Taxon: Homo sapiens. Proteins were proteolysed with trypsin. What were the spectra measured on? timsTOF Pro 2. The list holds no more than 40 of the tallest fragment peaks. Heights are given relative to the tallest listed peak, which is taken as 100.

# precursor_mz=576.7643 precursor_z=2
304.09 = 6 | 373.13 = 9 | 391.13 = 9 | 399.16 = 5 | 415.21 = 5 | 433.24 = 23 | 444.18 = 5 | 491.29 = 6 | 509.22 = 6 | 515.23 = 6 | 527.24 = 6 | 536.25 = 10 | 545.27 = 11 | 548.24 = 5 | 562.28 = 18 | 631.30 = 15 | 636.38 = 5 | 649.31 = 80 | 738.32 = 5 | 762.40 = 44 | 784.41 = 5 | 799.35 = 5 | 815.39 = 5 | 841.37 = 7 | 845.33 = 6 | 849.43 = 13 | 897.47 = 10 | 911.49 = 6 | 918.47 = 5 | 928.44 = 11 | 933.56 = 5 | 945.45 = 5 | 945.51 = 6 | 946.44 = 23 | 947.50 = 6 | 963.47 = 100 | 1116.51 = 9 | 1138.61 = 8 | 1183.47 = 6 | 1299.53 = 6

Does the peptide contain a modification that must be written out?
Yes - acetylation on the N-terminus and oxidation on M1.

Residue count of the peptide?
Residue count: 10.

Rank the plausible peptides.
1. (+42.01)-M(+15.99)NSLSEANTK | near certain

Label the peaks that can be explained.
[(963.47, "y9"), (649.31, "y6"), (762.40, "y7"), (433.24, "y4"), (946.44, "y9-NH3"), (562.28, "y5"), (631.30, "y6-H2O"), (849.43, "y8"), (391.13, "b3"), (841.37, "b8-CH4SO"), (945.45, "y9-H2O")]